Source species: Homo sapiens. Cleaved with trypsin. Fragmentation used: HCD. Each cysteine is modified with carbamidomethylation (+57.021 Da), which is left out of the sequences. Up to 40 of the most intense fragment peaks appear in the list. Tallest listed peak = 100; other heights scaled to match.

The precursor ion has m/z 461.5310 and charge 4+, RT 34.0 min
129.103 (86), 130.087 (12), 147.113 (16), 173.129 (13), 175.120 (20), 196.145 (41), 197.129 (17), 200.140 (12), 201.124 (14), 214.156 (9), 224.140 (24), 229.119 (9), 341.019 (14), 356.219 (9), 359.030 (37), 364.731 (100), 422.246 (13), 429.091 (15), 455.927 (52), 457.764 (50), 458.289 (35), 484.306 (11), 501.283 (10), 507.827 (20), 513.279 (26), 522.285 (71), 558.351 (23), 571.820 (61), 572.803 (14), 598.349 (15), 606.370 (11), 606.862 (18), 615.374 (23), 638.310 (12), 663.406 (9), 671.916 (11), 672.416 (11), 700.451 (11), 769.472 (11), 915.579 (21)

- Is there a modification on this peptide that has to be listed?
  No modification to report.

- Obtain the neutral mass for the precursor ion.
  The expression (m/z − 1.00728) × 4 evaluates to 1842.095 Da.

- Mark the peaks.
  y1-H2O = 129.103; y1-NH3 = 130.087; y1 = 147.113; b2 = 200.140; y8^2 = 458.289; b5 = 501.283; y9^2 = 507.827; y10^2 = 558.351; y11-H2O^2 = 606.370; y11-NH3^2 = 606.862; y11^2 = 615.374; y12-NH3^2 = 663.406; y12^2 = 671.916; y12^2 iso1 = 672.416; y6 = 700.451; y8 = 915.579

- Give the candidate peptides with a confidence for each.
  AKLGMLNTVSKIRGQVK
Match probability: 99%
Other contenders: none close

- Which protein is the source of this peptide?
  Endophilin-A3 (SH3GL3, Q99963), residues 66 to 82.